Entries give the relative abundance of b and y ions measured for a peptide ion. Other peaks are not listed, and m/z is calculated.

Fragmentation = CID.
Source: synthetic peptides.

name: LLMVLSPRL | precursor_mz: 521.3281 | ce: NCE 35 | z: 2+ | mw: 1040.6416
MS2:
227.175 : 32 = b2,
358.216 : 22 = b3,
385.256 : 30 = y3,
408.244 : 36 = y7^2,
455.781 : 16 = b8^2,
457.284 : 54 = b4,
464.786 : 6 = y8^2,
472.288 : 100 = y4,
570.368 : 64 = b5,
585.372 : 91 = y5,
657.400 : 16 = b6,
684.440 : 40 = y6,
815.481 : 61 = y7,
910.554 : 3 = b8,
928.565 : 1 = y8
//

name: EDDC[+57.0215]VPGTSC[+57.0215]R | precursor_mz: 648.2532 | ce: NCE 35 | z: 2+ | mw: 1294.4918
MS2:
422.182 : 3 = y3,
520.134 : 2 = b4,
523.229 : 1 = y4,
580.251 : 3 = y5,
583.732 : 1 = y10^2,
619.203 : 29 = b5,
677.304 : 100 = y6,
776.372 : 3 = y7,
874.325 : 2 = b8,
936.403 : 1 = y8
//

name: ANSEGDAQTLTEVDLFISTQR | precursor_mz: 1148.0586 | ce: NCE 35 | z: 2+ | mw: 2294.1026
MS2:
402.162 : 2 = b4,
404.225 : 6 = y3,
491.257 : 47 = y4,
574.210 : 6 = b6,
604.341 : 40 = y5,
645.247 : 2 = b7,
654.843 : 1 = y11^2,
751.410 : 63 = y6,
773.306 : 7 = b8,
861.457 : 1 = y15^2,
864.494 : 32 = y7,
874.354 : 9 = b9,
947.481 : 4 = y17^2,
979.521 : 67 = y8,
987.438 : 18 = b10,
1012.003 : 10 = y18^2,
1055.519 : 27 = y19^2,
1078.589 : 53 = y9,
1088.485 : 5 = b11,
1112.540 : 3 = y20^2,
1207.632 : 42 = y10,
1217.528 : 9 = b12,
1308.679 : 100 = y11,
1316.596 : 15 = b13,
1421.763 : 33 = y12,
1431.623 : 15 = b14,
1522.811 : 41 = y13,
1544.708 : 15 = b15,
1650.870 : 18 = y14,
1691.776 : 23 = b16,
1721.907 : 13 = y15,
1804.860 : 24 = b17,
1836.934 : 3 = y16,
1891.892 : 5 = b18,
1893.955 : 5 = y17,
1992.940 : 2 = b19
//

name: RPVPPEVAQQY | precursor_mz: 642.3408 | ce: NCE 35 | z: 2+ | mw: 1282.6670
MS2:
254.161 : 7 = b2,
310.140 : 10 = y2,
353.230 : 26 = b3,
388.227 : 2 = b7^2,
423.745 : 7 = b8^2,
438.198 : 3 = y3,
450.282 : 1 = b4,
487.775 : 16 = b9^2,
509.235 : 4 = y4,
551.804 : 100 = b10^2,
608.304 : 5 = y5,
676.378 : 12 = b6,
775.446 : 21 = b7,
834.399 : 1 = y7,
846.483 : 19 = b8,
931.452 : 29 = y8,
974.542 : 31 = b9,
1030.520 : 6 = y9,
1102.600 : 2 = b10
//

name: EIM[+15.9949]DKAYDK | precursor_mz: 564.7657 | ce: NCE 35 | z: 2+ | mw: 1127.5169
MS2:
443.702 : 60 = y7^2,
491.713 : 60 = b8^2,
500.244 : 100 = y8^2,
886.398 : 100 = y7
//

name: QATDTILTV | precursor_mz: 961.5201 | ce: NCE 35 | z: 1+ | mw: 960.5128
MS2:
416.178 : 10 = b4,
445.302 : 1 = y4,
517.225 : 9 = b5,
546.350 : 1 = y5,
630.309 : 56 = b6,
661.377 : 2 = y6,
743.393 : 91 = b7,
762.424 : 7 = y7,
844.441 : 100 = b8
//

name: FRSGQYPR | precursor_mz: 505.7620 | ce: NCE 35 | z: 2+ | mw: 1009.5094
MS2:
175.119 : 16 = y1,
272.172 : 14 = y2,
288.648 : 8 = b5^2,
304.177 : 18 = b2,
391.209 : 7 = b3,
418.706 : 8 = b7^2,
432.228 : 11 = y7^2,
435.235 : 12 = y3,
448.230 : 6 = b4,
563.294 : 6 = y4,
576.289 : 16 = b5,
620.315 : 24 = y5,
707.347 : 100 = y6,
739.352 : 62 = b6,
836.405 : 12 = b7
//

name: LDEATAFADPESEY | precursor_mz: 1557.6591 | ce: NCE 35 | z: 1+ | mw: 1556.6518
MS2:
530.246 : 2 = b5,
601.283 : 9 = b6,
624.251 : 39 = y5,
739.278 : 16 = y6,
748.351 : 14 = b7,
810.315 : 9 = y7,
819.388 : 20 = b8,
934.415 : 81 = b9,
957.384 : 38 = y8,
1028.421 : 20 = y9,
1129.468 : 14 = y10,
1160.511 : 24 = b11,
1200.505 : 5 = y11,
1247.543 : 23 = b12,
1329.548 : 6 = y12,
1376.585 : 100 = b13
//

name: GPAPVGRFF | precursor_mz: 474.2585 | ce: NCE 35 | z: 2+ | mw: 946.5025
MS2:
155.081 : 16 = b2,
166.086 : 2 = y1,
226.119 : 34 = b3,
313.155 : 3 = y2,
323.171 : 2 = b4,
361.703 : 97 = y6^2,
391.719 : 9 = b8^2,
397.221 : 32 = y7^2,
422.240 : 8 = b5,
445.748 : 2 = y8^2,
526.277 : 16 = y4,
625.346 : 8 = y5,
635.362 : 3 = b7,
722.398 : 100 = y6,
782.431 : 4 = b8,
793.436 : 12 = y7
//

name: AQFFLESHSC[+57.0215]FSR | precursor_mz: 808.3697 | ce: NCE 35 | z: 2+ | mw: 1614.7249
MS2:
262.151 : 4 = y2,
347.171 : 13 = b3,
397.174 : 2 = y6^2,
409.219 : 8 = y3,
440.690 : 2 = y7^2,
494.240 : 9 = b4,
505.211 : 2 = y8^2,
524.248 : 2 = b9^2,
561.753 : 10 = y9^2,
569.250 : 18 = y4,
604.264 : 3 = b10^2,
607.324 : 7 = b5,
635.288 : 23 = y10^2,
656.282 : 46 = y5,
677.798 : 5 = b11^2,
708.822 : 100 = y11^2,
721.314 : 2 = b12^2,
736.366 : 11 = b6,
772.851 : 21 = y12^2,
793.341 : 44 = y6,
823.398 : 3 = b7,
880.373 : 81 = y7,
960.457 : 19 = b8,
1009.416 : 83 = y8,
1047.489 : 12 = b9,
1122.500 : 44 = y9,
1207.520 : 5 = b10,
1269.568 : 27 = y10,
1354.589 : 6 = b11,
1416.636 : 23 = y11,
1441.620 : 5 = b12
//

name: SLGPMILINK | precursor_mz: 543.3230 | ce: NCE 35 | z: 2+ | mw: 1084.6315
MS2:
201.123 : 21 = b2,
258.145 : 11 = b3,
261.156 : 18 = y2,
300.708 : 6 = y5^2,
355.198 : 3 = b4,
366.228 : 3 = y6^2,
374.240 : 19 = y3,
414.754 : 38 = y7^2,
443.265 : 100 = y8^2,
486.238 : 18 = b5,
487.324 : 37 = y4,
499.807 : 16 = y9^2,
599.322 : 18 = b6,
600.408 : 15 = y5,
712.406 : 16 = b7,
731.448 : 6 = y6,
825.490 : 20 = b8,
828.501 : 21 = y7,
885.523 : 98 = y8,
939.533 : 8 = b9
//